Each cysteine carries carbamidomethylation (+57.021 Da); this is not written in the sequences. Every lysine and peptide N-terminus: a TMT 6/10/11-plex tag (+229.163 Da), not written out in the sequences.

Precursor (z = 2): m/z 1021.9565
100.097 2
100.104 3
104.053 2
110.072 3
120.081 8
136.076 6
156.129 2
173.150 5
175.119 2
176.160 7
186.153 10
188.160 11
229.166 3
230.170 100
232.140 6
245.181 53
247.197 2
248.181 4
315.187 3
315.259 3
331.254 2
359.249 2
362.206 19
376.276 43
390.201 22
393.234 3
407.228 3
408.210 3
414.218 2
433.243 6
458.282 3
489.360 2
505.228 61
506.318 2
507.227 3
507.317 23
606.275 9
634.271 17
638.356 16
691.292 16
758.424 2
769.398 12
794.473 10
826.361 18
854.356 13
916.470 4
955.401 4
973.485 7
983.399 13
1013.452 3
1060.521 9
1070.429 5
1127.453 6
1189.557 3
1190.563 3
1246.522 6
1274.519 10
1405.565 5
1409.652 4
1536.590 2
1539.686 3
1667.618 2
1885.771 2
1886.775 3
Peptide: CDEGYESGFMMMK [near certain, 99%]
PTMs: only the fixed ones; Chemical formula: C81[13C]8H137N17[15N]2O27S4; Mass error: -1.9 ppm; Share of listed intensity explained: 74%; Cleavages seen: 12 of 12; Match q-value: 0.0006; Protein match: Fibrillin-1 (Fbn1, Q61554); Location: 1099-1111; Organism: Mus musculus; Neutral mass: 2041.898 Da
Annotated peaks: immonium M (104.053); immonium F (120.081); immonium Y (136.076); cleaved tag (230.170); y1-NH3 (359.249); a1 (362.206); y1 (376.276); b1 (390.201); b2 (505.228); y2 (507.317); a3 (606.275); b3 (634.271); y3 (638.356); b4 (691.292); y4 (769.398); a5 (826.361); b5 (854.356); y5 (916.470); a6 (955.401); y6 (973.485); b6 (983.399); prec-NH3 2+ (1013.452); y7 (1060.521); b7 (1070.429); b8 (1127.453); y8 (1189.557); y8 iso1 (1190.563); a9 (1246.522); b9 (1274.519); b10 (1405.565); y10 (1409.652); b11 (1536.590)

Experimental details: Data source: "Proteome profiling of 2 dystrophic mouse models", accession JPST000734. The sample was taken from Mus musculus. Sample details: strain: C57BL/6 background; material: tibialis anterior muscle; health: mixed: healthy and Duchenne muscular dystrophy models; time: 16 weeks of age; multiplexed genotypes: wild type, mdx, mdx52 (3 mice each); fraction: IEF fraction 24. The sample was digested using trypsin. Which instrument and fragmentation? Q Exactive and HCD.